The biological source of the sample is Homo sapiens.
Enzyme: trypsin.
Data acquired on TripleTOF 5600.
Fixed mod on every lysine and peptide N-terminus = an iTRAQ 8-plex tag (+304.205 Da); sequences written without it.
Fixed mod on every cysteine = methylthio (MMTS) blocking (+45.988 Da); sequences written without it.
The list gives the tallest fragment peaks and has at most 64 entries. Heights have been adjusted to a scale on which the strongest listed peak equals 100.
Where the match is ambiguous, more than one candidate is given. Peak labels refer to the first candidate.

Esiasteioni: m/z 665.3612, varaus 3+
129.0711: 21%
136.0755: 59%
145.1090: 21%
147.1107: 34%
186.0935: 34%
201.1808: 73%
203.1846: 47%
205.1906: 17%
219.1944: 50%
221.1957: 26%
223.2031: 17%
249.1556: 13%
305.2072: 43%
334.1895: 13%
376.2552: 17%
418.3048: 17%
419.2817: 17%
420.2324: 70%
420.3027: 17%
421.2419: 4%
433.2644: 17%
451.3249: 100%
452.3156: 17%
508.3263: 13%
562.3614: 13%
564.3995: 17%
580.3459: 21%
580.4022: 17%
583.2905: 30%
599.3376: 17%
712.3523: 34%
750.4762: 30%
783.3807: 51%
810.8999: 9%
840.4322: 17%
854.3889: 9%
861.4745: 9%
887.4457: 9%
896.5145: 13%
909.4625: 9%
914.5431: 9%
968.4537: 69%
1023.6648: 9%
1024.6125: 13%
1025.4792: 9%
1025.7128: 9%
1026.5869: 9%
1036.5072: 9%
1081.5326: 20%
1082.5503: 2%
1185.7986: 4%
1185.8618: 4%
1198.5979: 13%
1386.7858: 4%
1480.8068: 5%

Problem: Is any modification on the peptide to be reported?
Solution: No, nothing to report.

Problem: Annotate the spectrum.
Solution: 136.0755 immonium Y; 420.2324 b1; 451.3249 y1; 562.3614 y2-H2O; 712.3523 b3; 750.4762 y4; 783.3807 b4; 896.5145 y5-NH3; 968.4537 b6; 1081.5326 b7

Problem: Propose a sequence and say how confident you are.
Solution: DYEAGQLYGLEK (high)

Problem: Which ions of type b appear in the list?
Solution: b1, b3, b4, b6 and b7.